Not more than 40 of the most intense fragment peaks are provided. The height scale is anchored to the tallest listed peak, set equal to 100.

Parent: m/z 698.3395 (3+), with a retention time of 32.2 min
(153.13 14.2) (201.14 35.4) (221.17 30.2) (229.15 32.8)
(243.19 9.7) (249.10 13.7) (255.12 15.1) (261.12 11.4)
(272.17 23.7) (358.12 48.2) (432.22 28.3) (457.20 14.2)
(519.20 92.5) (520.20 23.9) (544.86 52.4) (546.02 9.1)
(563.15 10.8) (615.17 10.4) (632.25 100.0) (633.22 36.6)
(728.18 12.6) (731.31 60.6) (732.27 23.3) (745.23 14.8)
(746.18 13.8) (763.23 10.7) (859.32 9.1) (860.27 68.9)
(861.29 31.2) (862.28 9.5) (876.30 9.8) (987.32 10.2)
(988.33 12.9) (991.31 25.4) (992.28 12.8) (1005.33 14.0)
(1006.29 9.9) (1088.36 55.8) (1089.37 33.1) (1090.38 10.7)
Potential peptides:
1. TFANESLLEPMEVLSC[Carbamidomethyl]PR | 99%
Calculated monoisotopic mass: 2091.9969 Da
Backbone bonds with an ion: 12 of 17
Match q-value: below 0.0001
Protein's organism: Drosophila melanogaster
Residues the ladder does not order: T1-F2, A3-E5, S6-L7, P17-R18
Marked peaks: y2 (272.17) | y3 (432.22) | y4 (519.20) | y5 (632.25) | y6 (731.31) | y7 (860.27) | y8 (991.31) | y9 (1088.36) | y9^2 (544.86) | b2 (249.10) | b5 (563.15) | b7 (763.23) | b8 (876.30) | b9 (1005.33) | y2-NH3 (255.12) | y5-NH3 (615.17) | b7-H2O (745.23) | b8-NH3 (859.32) | a2 (221.17) | b9-H2O or y17-H2O^2 (987.32) | y4 13C (520.20) | y5 13C (633.22) | y6 13C (732.27) | y7 13C (861.29) | y8 13C (992.28) | b9 13C (1006.29) | y9 13C (1089.37)

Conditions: The study covers Drosophila melanogaster and Homo sapiens. Sample details: strain: S2. Peptides were generated by digestion with trypsin. Instrument: Orbitrap Fusion. The fragment scans are low resolution (about ±0.5 m/z).